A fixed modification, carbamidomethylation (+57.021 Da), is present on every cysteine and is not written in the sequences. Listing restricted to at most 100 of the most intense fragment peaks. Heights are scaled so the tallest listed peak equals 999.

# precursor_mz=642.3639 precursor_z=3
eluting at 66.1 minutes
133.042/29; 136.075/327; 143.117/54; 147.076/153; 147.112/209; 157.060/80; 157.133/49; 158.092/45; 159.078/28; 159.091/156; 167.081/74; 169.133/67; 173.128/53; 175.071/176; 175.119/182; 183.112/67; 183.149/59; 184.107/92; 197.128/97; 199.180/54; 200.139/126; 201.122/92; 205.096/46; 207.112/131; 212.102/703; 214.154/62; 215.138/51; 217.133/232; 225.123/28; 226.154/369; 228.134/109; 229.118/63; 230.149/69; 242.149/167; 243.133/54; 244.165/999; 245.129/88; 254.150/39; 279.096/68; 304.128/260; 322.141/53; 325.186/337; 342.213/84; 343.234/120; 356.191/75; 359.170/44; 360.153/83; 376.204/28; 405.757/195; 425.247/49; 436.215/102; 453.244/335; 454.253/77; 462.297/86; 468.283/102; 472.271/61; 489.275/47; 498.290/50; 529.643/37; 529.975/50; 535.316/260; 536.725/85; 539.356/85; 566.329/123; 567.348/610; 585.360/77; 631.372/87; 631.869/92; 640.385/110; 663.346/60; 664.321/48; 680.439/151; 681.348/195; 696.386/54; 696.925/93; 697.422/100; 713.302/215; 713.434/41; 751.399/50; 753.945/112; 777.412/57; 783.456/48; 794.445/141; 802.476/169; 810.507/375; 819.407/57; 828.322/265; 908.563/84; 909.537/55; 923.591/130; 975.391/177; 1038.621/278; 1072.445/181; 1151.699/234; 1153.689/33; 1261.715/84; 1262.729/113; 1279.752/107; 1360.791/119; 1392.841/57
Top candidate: SSFPNLQIDLPKLEVPK, 99%
Calculated monoisotopic mass: 1924.0670 Da
Mass error: +1.5 ppm
Explained intensity: 51%
Bond coverage: 14 of 16
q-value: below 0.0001
From protein: Uncharacterized protein (PHATRDRAFT_49618, B7GB85)
Taxon: Phaeodactylum tricornutum
Fragment ions:
mz,ion
147.076,a2
147.112,y1
157.060,b2-H2O
175.071,b2
226.154,y2-H2O
244.165,y2
304.128,b3-H2O
322.141,b3
325.186,internal-PNL
343.234,y3
356.191,internal-NLQ
359.170,internal-FPN
405.757,y7^2
453.244,internal-PNLQ
462.297,y8^2
468.283,internal-PKLE
472.271,y4
535.316,y14^3
566.329,internal-PNLQI
567.348,y5-H2O
585.360,y5
631.372,y11-H2O^2
631.869,y11-NH3^2
640.385,y11^2
696.925,y12^2
697.422,y12^2 M+1
753.945,y13^2
802.476,y14^2
810.507,y7
923.591,y8
1038.621,y9
1151.699,y10
1262.729,y11-NH3
1279.752,y11
1392.841,y12

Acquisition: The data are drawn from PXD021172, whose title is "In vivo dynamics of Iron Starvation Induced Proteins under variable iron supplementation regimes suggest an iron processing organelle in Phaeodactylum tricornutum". In terms of species, the sample is from Phaeodactylum tricornutum. Sample details: material: cells. Digestion of the proteins employed trypsin. For these measurements the instrument was Q Exactive Plus.